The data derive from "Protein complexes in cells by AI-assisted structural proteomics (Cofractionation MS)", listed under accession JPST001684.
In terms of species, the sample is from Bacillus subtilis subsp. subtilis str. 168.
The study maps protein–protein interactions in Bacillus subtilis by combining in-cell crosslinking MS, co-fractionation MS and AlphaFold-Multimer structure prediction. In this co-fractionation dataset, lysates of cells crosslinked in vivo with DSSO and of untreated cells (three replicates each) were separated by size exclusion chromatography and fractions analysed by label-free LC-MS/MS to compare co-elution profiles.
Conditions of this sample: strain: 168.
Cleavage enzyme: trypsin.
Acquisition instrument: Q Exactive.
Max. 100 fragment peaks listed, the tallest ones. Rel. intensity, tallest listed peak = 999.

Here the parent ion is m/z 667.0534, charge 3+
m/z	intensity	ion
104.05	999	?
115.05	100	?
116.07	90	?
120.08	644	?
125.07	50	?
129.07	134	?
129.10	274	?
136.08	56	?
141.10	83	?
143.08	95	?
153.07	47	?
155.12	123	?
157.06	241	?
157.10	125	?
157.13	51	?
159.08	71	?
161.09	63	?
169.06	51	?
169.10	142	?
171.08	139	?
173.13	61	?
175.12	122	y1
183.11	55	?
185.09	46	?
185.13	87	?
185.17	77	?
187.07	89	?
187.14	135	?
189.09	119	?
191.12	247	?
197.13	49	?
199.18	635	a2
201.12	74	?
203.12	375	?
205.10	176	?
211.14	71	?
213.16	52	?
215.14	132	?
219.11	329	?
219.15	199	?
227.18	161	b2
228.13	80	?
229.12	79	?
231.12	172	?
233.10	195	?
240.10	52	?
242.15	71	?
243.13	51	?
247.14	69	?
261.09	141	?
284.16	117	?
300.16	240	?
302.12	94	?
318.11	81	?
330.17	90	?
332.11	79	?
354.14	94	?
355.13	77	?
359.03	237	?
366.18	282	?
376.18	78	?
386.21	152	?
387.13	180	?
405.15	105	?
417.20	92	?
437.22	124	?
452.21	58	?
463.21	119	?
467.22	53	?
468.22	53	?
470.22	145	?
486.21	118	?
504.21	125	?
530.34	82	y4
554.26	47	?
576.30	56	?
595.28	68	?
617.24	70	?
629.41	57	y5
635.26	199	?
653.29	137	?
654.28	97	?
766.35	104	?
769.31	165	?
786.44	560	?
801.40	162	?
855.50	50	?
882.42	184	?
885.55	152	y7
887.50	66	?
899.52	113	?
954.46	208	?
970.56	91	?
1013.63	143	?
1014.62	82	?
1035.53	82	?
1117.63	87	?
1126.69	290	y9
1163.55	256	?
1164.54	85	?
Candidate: IITTSDEILQE(me)LVNLKR, 40%